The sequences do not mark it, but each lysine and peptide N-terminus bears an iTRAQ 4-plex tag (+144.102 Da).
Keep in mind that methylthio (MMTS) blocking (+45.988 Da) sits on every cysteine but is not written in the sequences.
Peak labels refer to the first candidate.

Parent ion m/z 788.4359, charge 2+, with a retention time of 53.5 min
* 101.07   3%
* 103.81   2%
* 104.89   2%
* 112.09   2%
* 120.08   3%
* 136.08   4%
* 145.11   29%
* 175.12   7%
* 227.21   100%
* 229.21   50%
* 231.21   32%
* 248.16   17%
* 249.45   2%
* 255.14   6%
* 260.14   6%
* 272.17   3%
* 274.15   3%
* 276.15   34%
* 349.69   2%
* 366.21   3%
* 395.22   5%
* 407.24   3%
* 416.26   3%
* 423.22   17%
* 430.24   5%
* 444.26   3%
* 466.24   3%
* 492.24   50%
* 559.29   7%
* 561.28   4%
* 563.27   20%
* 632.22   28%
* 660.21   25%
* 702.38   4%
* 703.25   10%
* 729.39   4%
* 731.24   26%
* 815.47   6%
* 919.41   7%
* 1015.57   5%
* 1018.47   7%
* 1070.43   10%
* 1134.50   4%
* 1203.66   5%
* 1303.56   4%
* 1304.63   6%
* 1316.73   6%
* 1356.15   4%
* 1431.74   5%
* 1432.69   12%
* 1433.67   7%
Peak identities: 175.12 y1; 702.38 y6; 815.47 y7; 1203.66 y11; 1316.73 y12; 260.14 b1; 430.24 b3; 561.28 b4; 101.07 Q immonium; 112.09 R-NH3 immonium
Best match: DLGMTVLVSQVNR
How sure: 90%
Modifications: only the fixed ones
Calculated monoisotopic mass: 1574.8572 Da
Matched intensity: 8%
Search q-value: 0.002
Neutral mass: 1574.857 Da
Order not fixed by the main ion series: T5-V6, V8-N12

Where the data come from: Organisms in this study: Triticum aestivum and Triticum turgidum subsp. durum. The sample: material: wholemeal flour (grain); extract: total extractable protein (50% 1-propanol, Tris-HCl, DTT), tryptic peptides; itraq mix: control cultivar (114, 116) and ATI-silenced line (115, 117). The digesting enzyme was trypsin. The instrument used was Q Exactive HF.